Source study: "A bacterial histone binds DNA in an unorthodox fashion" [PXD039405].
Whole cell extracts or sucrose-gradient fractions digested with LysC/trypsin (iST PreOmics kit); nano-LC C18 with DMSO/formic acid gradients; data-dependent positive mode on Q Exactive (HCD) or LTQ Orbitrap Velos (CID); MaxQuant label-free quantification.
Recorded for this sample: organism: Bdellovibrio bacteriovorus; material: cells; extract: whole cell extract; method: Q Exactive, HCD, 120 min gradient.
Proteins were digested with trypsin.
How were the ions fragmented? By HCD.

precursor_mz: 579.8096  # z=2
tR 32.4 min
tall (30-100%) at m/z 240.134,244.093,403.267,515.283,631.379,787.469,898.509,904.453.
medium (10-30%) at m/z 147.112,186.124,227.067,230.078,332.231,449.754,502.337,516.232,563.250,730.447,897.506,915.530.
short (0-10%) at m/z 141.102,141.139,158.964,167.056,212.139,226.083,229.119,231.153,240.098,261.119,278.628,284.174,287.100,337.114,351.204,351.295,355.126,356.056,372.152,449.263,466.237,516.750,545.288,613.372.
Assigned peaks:
y7: 787.469
b2: 244.093
y5: 631.379
y3: 403.267
y8-NH3: 898.509
y8-NH3²⁺: 449.754
y2: 332.231
y1: 147.112
y6: 730.447
b2-NH3: 227.067
y8: 915.530
y4: 502.337
b3: 372.152
b2-H2O: 226.083
y5-H2O: 613.372
y8-H2O²⁺: 449.263
b3-NH3: 355.126
internal VE: 229.119
Sequence: DQQGVEVAK[Carbamidomethyl]K
Confidence: 0.85
Modifications: carbamidomethylation on K9
Mass error: +0.5 ppm
Matched intensity: 57%
Cleavages seen: 8 of 9
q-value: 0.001
Protein's organism: Bdellovibrio bacteriovorus
Precursor neutral mass: 1157.605 Da
Residues whose order the peaks leave open: D1-Q2